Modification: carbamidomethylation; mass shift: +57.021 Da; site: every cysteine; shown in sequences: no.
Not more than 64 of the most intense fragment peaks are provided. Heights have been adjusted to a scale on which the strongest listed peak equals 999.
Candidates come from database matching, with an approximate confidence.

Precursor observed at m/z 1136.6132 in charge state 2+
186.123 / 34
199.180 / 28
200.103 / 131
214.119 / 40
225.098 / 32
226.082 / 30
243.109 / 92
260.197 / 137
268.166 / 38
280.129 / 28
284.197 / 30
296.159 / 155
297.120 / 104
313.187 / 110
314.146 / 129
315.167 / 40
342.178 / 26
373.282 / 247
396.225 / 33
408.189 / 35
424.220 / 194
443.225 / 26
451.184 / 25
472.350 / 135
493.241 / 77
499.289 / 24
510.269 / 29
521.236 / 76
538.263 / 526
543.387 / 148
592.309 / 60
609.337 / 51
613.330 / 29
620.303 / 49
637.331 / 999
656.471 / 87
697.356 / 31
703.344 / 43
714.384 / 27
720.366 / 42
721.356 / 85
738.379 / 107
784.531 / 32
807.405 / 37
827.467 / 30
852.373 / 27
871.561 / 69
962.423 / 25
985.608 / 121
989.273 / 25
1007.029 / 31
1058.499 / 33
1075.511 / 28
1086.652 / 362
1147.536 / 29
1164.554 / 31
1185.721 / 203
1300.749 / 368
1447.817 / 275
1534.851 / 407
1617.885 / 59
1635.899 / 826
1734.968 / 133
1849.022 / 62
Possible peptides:
* [Gln->pyro-Glu]-QLAQNVTSFDVTNSQLAVLLK: 99%
Molecular formula: C101H166N26O33; Precursor mass error: +0.3 ppm; Intensity explained: 89%; Backbone bonds with an ion: 17 of 20; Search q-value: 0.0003; Observed mass: 2271.212 Da
Peaks accounted for: int NV-CO (186.123), int AQ (200.103), int NV (214.119), int QN (243.109), y2 (260.197), a3 (268.166), int LAV (284.197), b3 (296.159), int LAQ (313.187), int AQN (314.146), int NVT (315.167), int QNV (342.178), y3 (373.282), a4 (396.225), b4 (424.220), int QNVT (443.225), int TSFD (451.184), y4 (472.350), a5 (510.269), b5-NH3 (521.236), b5 (538.263), y5 (543.387), a6 (609.337), b6-NH3 (620.303), b6 (637.331), y6 (656.471), b7-H2O (720.366), b7-NH3 (721.356), b7 (738.379), y7 (784.531), b8-H2O (807.405), y8 (871.561), y9 (985.608), y10 (1086.652), y11 (1185.721), y12 (1300.749), y13 (1447.817), y14 (1534.851), y15-H2O (1617.885), y15 (1635.899), y16 (1734.968), y17 (1849.022)

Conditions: The analysed material came from Saccharomyces cerevisiae. Sample details: material: affinity pull-down eluate. The proteins were cleaved with trypsin. Mass spectrometer used: Orbitrap Fusion Lumos. These are deconvoluted peaks, so an ion of higher charge, the precursor included, can appear at its 1+ m/z.